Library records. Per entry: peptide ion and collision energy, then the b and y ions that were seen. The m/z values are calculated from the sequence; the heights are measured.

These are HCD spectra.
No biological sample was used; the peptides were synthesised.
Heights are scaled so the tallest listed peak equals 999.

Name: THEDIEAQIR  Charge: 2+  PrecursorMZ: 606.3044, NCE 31
175.119 (76) <y1+>
239.114 (919) <b2+>
288.203 (18) <y2+>
363.159 (2) <b6++>
368.156 (201) <b3+>
398.677 (2) <b7++>
416.262 (24) <y3+>
483.183 (124) <b4+>
487.299 (147) <y4+>
555.781 (628) <y9++>
596.267 (47) <b5+>
616.341 (197) <y5+>
725.310 (30) <b6+>
729.425 (222) <y6+>
796.347 (12) <b7+>
844.452 (421) <y7+>
924.406 (19) <b8+>
973.495 (999) <y8+>
1037.490 (5) <b9+>
1110.554 (6) <y9+>

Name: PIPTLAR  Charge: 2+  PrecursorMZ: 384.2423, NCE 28
175.119 (33) <y1+>
211.144 (118) <b2+>
246.156 (7) <y2+>
279.174 (226) <y5++>
335.716 (6) <y6++>
359.240 (35) <y3+>
460.288 (70) <y4+>
557.341 (999) <y5+>
670.425 (21) <y6+>

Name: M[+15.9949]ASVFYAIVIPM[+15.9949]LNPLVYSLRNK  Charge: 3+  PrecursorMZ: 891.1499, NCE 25
219.080 (999) <b2+>
261.156 (26) <y2+>
306.112 (269) <b3+>
405.180 (208) <b4+>
417.257 (30) <y3+>
530.341 (27) <y4+>
545.324 (63) <y9++>
552.249 (202) <b5+>
602.346 (27) <y10++>
617.373 (82) <y5+>
715.312 (79) <b6+>
732.406 (25) <y12++>
780.436 (211) <y6+>
780.932 (911) <y13++>
786.349 (132) <b7+>
837.474 (292) <y14++>
879.505 (62) <y7+>
887.008 (237) <y15++>
899.433 (104) <b8+>
943.550 (243) <y16++>
979.069 (250) <y17++>
998.502 (86) <b9+>
1060.600 (202) <y18++>
1089.641 (174) <y9+>
1111.586 (42) <b10+>
1134.135 (126) <y19++>
1183.669 (44) <y20++>
1203.684 (61) <y10+>
1227.185 (29) <y21++>
1316.769 (20) <y11+>
1560.857 (258) <y13+>
1673.941 (25) <y14+>

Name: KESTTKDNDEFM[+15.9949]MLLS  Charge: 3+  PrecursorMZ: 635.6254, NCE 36
106.050 (774) <y1+>
173.092 (92) <b3++>
219.134 (880) <y2+>
258.145 (237) <b2+>
345.177 (115) <b3+>
446.225 (92) <b4+>
510.236 (112) <b9++>
547.272 (172) <b5+>
574.757 (466) <b10++>
648.291 (959) <b11++>
675.367 (126) <b6+>
721.809 (999) <b12++>
787.329 (438) <b13++>
790.394 (165) <b7+>
843.871 (60) <b14++>
1019.464 (76) <b9+>
1148.507 (60) <b10+>